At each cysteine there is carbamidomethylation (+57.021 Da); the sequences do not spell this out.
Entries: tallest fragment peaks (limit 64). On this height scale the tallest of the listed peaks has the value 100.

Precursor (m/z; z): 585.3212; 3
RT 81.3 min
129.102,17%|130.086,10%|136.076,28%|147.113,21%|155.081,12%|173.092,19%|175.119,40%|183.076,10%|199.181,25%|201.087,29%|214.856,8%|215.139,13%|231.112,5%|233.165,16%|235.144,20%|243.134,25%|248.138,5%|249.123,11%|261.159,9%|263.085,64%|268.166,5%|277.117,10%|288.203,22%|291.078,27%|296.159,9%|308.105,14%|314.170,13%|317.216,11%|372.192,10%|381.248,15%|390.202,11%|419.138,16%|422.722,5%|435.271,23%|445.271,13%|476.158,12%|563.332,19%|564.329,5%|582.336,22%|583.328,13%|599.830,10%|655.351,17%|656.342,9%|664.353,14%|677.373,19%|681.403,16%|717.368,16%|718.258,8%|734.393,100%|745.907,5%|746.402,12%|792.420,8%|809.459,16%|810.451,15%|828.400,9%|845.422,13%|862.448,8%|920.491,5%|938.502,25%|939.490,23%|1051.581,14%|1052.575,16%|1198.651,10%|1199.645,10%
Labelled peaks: 147.113 y(1); 317.216 y(3); 445.271 y(4); 582.336 y(5); 681.403 y(6); 809.459 y(7); 938.502 y(8); 1051.581 y(9); 1198.651 y(10); 599.830 y(10)^2; 664.353 y(11)^2; 201.087 b(2); 314.170 b(3); 129.102 y(1)-H2O; 130.086 y(1)-NH3; 920.491 y(8)-H2O; 183.076 b(2)-H2O; 296.159 b(3)-H2O; 173.092 a(2); 390.202 IQ(+0.98)F internal; 1052.575 y(9)+i; 1199.645 y(10)+i
Proposed sequence: EALIQ(+0.98)FLEQVHQGIK (firm)
Chemical formula: C80H128N20O24 | Precursor mass error: +0.4 ppm | Share of listed intensity explained: 30% | Organism: Homo sapiens | Observed mass: 1752.942 Da | Stretches of unproven order: E1-A2, G13-I14

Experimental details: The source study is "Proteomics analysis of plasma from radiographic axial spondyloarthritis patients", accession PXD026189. Source species: Homo sapiens. Conditions of this sample: material: depleted plasma; treatment: adalimumab; clinical group: axial spondyloarthritis, responder. Proteins were cut into peptides with trypsin. Instrument = Q Exactive HF.